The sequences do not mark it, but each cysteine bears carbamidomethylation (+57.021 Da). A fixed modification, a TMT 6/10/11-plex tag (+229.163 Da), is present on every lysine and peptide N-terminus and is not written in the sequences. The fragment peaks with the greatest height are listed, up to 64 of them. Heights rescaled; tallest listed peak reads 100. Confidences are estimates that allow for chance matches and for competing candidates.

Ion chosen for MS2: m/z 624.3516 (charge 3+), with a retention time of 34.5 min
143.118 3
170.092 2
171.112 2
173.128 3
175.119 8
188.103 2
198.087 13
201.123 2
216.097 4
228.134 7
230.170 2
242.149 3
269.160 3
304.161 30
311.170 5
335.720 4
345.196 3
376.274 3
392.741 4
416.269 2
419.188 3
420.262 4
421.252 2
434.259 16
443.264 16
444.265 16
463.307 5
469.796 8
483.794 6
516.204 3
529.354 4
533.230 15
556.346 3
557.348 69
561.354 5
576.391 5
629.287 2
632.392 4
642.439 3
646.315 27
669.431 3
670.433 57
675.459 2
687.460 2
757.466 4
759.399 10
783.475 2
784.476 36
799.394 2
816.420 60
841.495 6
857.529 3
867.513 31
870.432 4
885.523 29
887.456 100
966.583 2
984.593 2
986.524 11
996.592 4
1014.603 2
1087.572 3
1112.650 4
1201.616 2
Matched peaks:
143.118: int(VA-CO)
171.112: int(VA)
173.128: int(TV-CO)
175.119: y1+
188.103: int(NT-CO)
198.087: int(NT-H2O)
201.123: int(TV)
216.097: int(NT)
228.134: int(IN)
230.170: intact tag
242.149: int(AGL)
304.161: y2+
345.196: b1+
416.269: a2+
419.188: y3+
444.265: b2+
516.204: y4-NH3+
529.354: a3+
533.230: y4+
557.348: b3+
629.287: y5-NH3+
642.439: a4+
646.315: y5+
670.433: b4+
759.399: y6+
784.476: b5+
799.394: y7-NH3+
816.420: y7+
857.529: a6+
867.513: b6-H2O+
870.432: y8-NH3+
885.523: b6+
887.456: y8+
966.583: b7-H2O+
984.593: b7+
986.524: y9+
1087.572: y10+
1112.650: b9+
1201.616: y11+
Rank 1: DVIINTVAGLINDER
Confidence: 0.99
Runners-up: n/a
PTMs: only the fixed ones
Molecular formula: C78[13C]4H140N21[15N]O27
Theoretical neutral mass: 1870.0363 Da
Mass error: -1.8 ppm
Share of listed intensity explained: 83%
Backbone bonds with an ion: 14 of 14
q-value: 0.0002
From protein: THUMP domain-containing protein (CTHT_0048500, G0SB11)
Residues: 295-309
Taxon: Chaetomium thermophilum
Observed mass: 1870.033 Da
Order not shown by the fragments: none

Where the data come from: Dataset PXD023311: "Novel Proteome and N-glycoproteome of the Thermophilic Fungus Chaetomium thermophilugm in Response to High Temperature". Origin (species): Thermochaetoides thermophila. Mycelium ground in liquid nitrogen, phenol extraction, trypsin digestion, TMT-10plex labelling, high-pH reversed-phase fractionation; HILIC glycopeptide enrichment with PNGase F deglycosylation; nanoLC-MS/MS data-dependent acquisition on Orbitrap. The sample: strain: CGMCC 3.17990; material: mycelium; medium: CCM medium; time: 3 days growth; temperature: 30, 50 and 55 °C mixed in one TMT set; fraction: 9. Proteolysis was carried out with trypsin. Spectra were acquired by HCD fragmentation; the instrument was Q Exactive Plus.